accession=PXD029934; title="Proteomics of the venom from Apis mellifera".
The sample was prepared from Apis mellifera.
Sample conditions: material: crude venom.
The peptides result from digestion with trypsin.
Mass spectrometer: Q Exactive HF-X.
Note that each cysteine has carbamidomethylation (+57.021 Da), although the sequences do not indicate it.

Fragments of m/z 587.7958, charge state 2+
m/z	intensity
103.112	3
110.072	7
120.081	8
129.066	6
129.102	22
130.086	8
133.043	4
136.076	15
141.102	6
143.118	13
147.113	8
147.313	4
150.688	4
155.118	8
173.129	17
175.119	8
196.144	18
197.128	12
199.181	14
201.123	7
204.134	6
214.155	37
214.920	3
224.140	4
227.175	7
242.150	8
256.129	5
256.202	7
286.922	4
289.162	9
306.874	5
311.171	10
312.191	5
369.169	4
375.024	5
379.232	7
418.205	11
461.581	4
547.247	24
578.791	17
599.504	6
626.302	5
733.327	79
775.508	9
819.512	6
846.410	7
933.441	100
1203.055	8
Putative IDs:
#1 QISIWEENR [0.99]
Calculated monoisotopic mass: 1173.5778 Da
Explained intensity: 57%
Bonds covered: 7 of 8
Neutral mass: 1173.577 Da
Peak labels:
103.112	3	?
110.072	7	?
120.081	8	?
129.066	6	?
129.102	22	?
130.086	8	?
133.043	4	?
136.076	15	?
141.102	6	?
143.118	13	?
147.113	8	?
147.313	4	?
150.688	4	?
155.118	8	?
173.129	17	internal-IS-CO
175.119	8	y1
196.144	18	?
197.128	12	?
199.181	14	?
201.123	7	internal-IS
204.134	6	?
214.155	37	a2
214.920	3	?
224.140	4	b2-H2O
227.175	7	?
242.150	8	b2
256.129	5	?
256.202	7	?
286.922	4	?
289.162	9	y2
306.874	5	?
311.171	10	b3-H2O
312.191	5	?
369.169	4	?
375.024	5	?
379.232	7	?
418.205	11	y3
461.581	4	?
547.247	24	y4
578.791	17	parent-H2O²⁺
599.504	6	?
626.302	5	?
733.327	79	y5
775.508	9	?
819.512	6	?
846.410	7	y6
933.441	100	y7
1203.055	8	?